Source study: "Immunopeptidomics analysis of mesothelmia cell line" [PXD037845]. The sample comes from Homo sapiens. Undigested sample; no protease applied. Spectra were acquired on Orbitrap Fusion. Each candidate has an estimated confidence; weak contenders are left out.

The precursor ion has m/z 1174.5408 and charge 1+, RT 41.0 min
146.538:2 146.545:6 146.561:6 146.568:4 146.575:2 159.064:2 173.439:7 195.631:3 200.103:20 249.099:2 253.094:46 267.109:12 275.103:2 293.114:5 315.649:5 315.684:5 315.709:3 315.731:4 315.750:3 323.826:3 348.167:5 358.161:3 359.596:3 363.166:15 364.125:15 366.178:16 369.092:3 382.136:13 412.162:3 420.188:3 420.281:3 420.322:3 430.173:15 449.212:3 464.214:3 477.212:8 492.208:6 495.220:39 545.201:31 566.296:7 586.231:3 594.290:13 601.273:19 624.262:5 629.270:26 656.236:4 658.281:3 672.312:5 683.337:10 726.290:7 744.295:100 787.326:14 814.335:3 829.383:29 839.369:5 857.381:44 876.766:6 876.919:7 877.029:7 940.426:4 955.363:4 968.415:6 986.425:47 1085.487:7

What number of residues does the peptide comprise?
10 amino acid residues.

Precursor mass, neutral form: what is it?
From (m/z − 1.00728) × 1 we get 1173.534 Da.

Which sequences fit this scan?
AQYEHDLEVA [near certain]

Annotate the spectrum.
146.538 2 ?
146.545 6 ?
146.561 6 ?
146.568 4 ?
146.575 2 ?
159.064 2 ?
173.439 7 ?
195.631 3 ?
200.103 20 b2
249.099 2 internal EH-H2O
253.094 46 internal HD
267.109 12 internal EH
275.103 2 internal YE-H2O
293.114 5 internal YE
315.649 5 ?
315.684 5 ?
315.709 3 ?
315.731 4 ?
315.750 3 ?
323.826 3 ?
348.167 5 ?
358.161 3 internal DLE
359.596 3 ?
363.166 15 b3
364.125 15 internal EHD-H2O
366.178 16 internal HDL
369.092 3 ?
382.136 13 internal EHD
412.162 3 internal YEH-H2O
420.188 3 ?
420.281 3 ?
420.322 3 ?
430.173 15 internal YEH
449.212 3 ?
464.214 3 a4
477.212 8 ?
492.208 6 b4
495.220 39 internal EHDL
545.201 31 internal YEHD
566.296 7 ?
586.231 3 ?
594.290 13 ?
601.273 19 a5
624.262 5 ?
629.270 26 b5
656.236 4 ?
658.281 3 ?
672.312 5 ?
683.337 10 y6
726.290 7 b6-H2O
744.295 100 b6
787.326 14 ?
814.335 3 ?
829.383 29 a7
839.369 5 b7-H2O
857.381 44 b7
876.766 6 ?
876.919 7 ?
877.029 7 ?
940.426 4 ?
955.363 4 ?
968.415 6 b8-H2O
986.425 47 b8
1085.487 7 b9

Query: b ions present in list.
b2, b3, b4, b5, b6, b7, b8 and b9.